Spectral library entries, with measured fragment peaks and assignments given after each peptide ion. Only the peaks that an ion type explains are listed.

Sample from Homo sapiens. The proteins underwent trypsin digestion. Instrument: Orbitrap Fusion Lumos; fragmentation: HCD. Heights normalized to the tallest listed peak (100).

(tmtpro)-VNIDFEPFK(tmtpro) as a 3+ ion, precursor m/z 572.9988
120.081 79 imm F
217.133 18 internal PF-CO
229.118 4 internal ID
245.128 6 internal PF
277.118 7 internal FE
299.697 7 y2²⁺
305.214 16 whole tag
343.162 3 internal NID
348.224 42 y3²⁺
376.288 7 a1
404.283 28 b1
451.320 68 y1
518.326 53 b2
598.388 58 y2
603.417 6 a3
631.410 13 b3
695.441 72 y3
746.437 100 b4
806.472 4 y4-H2O
865.511 6 a5
893.505 18 b5
994.548 3 a6
1022.547 17 b6
Estimated probability: 99%